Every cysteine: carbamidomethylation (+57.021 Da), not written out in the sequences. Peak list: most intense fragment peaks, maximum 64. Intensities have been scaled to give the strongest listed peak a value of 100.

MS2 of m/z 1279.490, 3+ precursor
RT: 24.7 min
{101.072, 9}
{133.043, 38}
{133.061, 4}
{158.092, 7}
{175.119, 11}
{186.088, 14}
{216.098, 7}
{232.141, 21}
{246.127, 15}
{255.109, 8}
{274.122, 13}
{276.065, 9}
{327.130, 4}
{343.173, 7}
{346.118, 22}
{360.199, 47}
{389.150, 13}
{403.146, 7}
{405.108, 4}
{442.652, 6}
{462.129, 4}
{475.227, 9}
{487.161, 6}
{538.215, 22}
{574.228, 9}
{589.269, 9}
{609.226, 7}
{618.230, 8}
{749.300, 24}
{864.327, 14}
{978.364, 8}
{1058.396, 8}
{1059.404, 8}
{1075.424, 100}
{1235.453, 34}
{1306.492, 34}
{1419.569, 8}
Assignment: GQCLDGQCICDEGFTGEDCSQLACPNDCNDQGR
Probability correct: 90%
Chemical formula: C146H226N48O62S6
Intensity explained: 97%
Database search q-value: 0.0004
Protein match: Tenascin (Tnc, Q80YX1)
Protein's organism: Mus musculus
Measured neutral mass: 3835.448 Da
Stretches of unproven order: G1-Q2, L4-D5, G6-Q21
What each peak is: y9 = 1075.42, y3 = 360.20, C(cam) immonium = 133.04, y10 = 1235.45, y11 = 1306.49, y6 = 749.30, b3 = 346.12, y9++ = 538.22, y2 = 232.14, int CL-CO = 246.13, b2 = 186.09, y7 = 864.33, int CLD = 389.15, int CL = 274.12, y1 = 175.12, y5 = 589.27, y4 = 475.23, int CD = 276.07, b5 = 574.23, Q immonium = 101.07, y8 = 978.36, y9-NH3 13C = 1059.40, y12 = 1419.57, y10++ = 618.23, y9-NH3 = 1058.40, int TGED = 403.15, a2 = 158.09, int SQ = 216.10, y3-NH3 = 343.17, y10-H2O++ = 609.23, int CPND = 487.16, int CDEG = 462.13, int CDE = 405.11, int PND = 327.13

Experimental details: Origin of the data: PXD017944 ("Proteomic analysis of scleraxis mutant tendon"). The specimen is from Mus musculus. Experimental condition: material: plantaris tendon; genotype: scleraxis mutant; treatment: mechanical overload; time: 14 days overload; extract: 4 M guanidine-HCl soluble fraction. The proteins had been digested by trypsin. Measurements were performed with Q Exactive as the instrument.